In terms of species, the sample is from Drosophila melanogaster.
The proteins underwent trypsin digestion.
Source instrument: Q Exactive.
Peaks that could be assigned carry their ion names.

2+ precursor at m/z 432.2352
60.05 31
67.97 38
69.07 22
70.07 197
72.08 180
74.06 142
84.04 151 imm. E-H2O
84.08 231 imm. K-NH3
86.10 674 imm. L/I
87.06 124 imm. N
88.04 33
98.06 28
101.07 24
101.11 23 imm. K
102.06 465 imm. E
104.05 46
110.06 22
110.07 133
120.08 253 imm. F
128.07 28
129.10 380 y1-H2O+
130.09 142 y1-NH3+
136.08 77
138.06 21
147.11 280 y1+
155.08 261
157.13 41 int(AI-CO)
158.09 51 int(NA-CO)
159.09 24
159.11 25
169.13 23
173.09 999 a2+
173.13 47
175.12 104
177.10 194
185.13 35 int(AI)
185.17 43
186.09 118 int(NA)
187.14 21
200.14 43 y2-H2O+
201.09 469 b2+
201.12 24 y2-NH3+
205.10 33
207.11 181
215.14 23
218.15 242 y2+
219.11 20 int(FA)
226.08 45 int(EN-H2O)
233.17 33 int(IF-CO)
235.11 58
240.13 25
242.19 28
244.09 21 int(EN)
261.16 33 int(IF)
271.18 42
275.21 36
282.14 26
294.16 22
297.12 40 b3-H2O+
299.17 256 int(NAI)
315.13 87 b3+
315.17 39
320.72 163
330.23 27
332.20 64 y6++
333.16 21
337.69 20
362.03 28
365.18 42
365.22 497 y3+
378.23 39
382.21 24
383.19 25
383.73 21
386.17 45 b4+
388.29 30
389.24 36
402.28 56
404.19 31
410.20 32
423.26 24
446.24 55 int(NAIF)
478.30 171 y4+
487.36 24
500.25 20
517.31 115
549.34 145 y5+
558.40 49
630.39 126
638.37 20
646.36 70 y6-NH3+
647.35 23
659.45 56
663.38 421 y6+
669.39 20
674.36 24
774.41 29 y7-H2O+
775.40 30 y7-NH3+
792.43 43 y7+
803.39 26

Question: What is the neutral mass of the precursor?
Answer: The calculation (m/z − 1.00728) × 2 returns 862.456 Da.

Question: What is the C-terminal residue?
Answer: Lysine, K.

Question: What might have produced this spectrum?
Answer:
#1 AENAIFAK - secure

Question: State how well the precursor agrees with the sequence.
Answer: The theoretical m/z is 432.2347, which gives an error of +1.1 ppm.

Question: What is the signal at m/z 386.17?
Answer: m/z 386.17 is assigned as b4+, that is, the first 4 residues (AENA), charge 1+.